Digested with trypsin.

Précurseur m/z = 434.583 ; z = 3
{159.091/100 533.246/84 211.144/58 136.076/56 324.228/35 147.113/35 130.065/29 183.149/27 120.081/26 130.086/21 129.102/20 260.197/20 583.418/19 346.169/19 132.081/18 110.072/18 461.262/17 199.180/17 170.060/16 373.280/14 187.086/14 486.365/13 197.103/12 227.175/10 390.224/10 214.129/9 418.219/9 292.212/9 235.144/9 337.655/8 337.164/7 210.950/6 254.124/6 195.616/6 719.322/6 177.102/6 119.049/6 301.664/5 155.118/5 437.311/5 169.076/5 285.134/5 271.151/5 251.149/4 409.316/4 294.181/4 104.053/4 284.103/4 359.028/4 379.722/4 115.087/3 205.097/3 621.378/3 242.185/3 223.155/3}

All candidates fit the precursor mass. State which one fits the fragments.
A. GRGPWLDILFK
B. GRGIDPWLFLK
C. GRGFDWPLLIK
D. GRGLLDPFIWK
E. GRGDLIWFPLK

Choose C, GRGFDWPLLIK. Series b and y, matched ions: 4 for A, 4 for B, 11 for C, 3 for D and 4 for E.

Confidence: 99%
Peaks accounted for: 147.11 (y1 +K) | 260.20 (y2 +I) | 373.28 (y3 +L) | 486.37 (y4 +L) | 583.42 (y5 +P) | 292.21 (y5 2+) | 214.13 (b2 +GR) | 271.15 (b3 +G) | 418.22 (b4 +F) | 533.25 (b5 +D) | 719.32 (b6 +W) | 129.10 (y1-H2O) | 130.09 (y1-NH3) | 242.19 (y2-H2O) | 197.10 (b2-NH3) | 254.12 (b3-NH3) | 390.22 (a4) | 177.10 (int GF-CO) | 183.15 (int PL-CO) | 199.18 (int LL-CO) | 205.10 (int GF) | 211.14 (int PL) | 227.18 (int LL) | 324.23 (int PLL) | 437.31 (int PLLI) | 120.08 (immonium F) | 159.09 (immonium W)